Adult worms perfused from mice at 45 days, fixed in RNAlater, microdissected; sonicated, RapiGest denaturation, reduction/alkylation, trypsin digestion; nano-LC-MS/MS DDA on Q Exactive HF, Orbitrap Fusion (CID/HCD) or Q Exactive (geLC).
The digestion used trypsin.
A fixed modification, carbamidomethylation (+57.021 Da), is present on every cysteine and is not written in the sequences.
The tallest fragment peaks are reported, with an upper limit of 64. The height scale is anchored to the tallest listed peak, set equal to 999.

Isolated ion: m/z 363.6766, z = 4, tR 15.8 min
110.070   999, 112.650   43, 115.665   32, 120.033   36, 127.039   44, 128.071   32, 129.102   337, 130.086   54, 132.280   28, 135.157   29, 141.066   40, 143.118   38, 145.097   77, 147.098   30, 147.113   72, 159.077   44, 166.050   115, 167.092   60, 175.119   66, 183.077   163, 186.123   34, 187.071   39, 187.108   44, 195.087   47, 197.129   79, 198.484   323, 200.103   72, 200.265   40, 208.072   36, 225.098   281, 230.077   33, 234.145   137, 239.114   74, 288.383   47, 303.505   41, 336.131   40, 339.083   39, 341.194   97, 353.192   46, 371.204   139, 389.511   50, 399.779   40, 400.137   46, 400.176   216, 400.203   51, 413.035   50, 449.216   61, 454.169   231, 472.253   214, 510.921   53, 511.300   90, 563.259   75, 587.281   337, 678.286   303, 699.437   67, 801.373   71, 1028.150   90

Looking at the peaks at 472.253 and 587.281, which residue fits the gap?
The spacing of 115.028 matches aspartate (D), whose residue mass is 115.027.

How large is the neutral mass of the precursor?
Multiplying (m/z − 1.00728) by 4 gives a neutral mass of 1450.677 Da.

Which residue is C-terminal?
It is lysine (K).

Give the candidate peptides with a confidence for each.
AQLSHNDVDTHSK (prob. 0.99)

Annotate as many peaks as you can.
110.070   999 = imm(H), 112.650   43 = n/a, 115.665   32 = n/a, 120.033   36 = n/a, 127.039   44 = n/a, 128.071   32 = n/a, 129.102   337 = y1-18, 130.086   54 = y1-17, 132.280   28 = n/a, 135.157   29 = n/a, 141.066   40 = n/a, 143.118   38 = n/a, 145.097   77 = n/a, 147.098   30 = n/a, 147.113   72 = y1, 159.077   44 = n/a, 166.050   115 = n/a, 167.092   60 = n/a, 175.119   66 = n/a, 183.077   163 = b2-17, 186.123   34 = n/a, 187.071   39 = n/a, 187.108   44 = n/a, 195.087   47 = n/a, 197.129   79 = n/a, 198.484   323 = n/a, 200.103   72 = b2, 200.265   40 = n/a, 208.072   36 = n/a, 225.098   281 = n/a, 230.077   33 = n/a, 234.145   137 = y2, 239.114   74 = n/a, 288.383   47 = n/a, 303.505   41 = n/a, 336.131   40 = n/a, 339.083   39 = n/a, 341.194   97 = n/a, 353.192   46 = y3-18, 371.204   139 = y3, 389.511   50 = n/a, 399.779   40 = n/a, 400.137   46 = n/a, 400.176   216 = n/a, 400.203   51 = n/a, 413.035   50 = n/a, 449.216   61 = n/a, 454.169   231 = int SHND, 472.253   214 = y4, 510.921   53 = n/a, 511.300   90 = n/a, 563.259   75 = n/a, 587.281   337 = y5, 678.286   303 = n/a, 699.437   67 = n/a, 801.373   71 = y7, 1028.150   90 = n/a

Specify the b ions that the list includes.
b2.

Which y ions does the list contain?
y1, y2, y3, y4, y5 and y7.